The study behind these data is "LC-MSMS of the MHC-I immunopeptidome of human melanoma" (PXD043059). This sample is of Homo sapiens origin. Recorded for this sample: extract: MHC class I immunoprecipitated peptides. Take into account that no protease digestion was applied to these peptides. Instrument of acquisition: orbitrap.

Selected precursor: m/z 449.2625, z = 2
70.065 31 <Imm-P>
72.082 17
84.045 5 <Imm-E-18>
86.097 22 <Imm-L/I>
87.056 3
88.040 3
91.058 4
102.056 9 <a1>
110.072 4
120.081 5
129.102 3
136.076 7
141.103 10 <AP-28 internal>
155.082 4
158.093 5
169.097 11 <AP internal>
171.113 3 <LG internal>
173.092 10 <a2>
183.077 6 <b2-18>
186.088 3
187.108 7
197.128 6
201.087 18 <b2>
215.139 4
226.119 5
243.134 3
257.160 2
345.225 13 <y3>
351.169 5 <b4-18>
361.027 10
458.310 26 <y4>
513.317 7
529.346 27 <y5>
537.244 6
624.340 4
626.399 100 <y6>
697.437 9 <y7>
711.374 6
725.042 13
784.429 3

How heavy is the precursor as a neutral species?
It is 896.510 Da, since (m/z − 1.00728) × 2 gives that value.

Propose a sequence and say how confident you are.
{"EAAPALGRL": "99%"}

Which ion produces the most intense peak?
You are looking at y6 at m/z 626.399, which corresponds to the last 6 residues (PALGRL), charge 1+.

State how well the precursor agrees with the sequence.
The calculated m/z comes out at 449.2613, for an error of +2.8 ppm.

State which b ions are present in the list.
b2.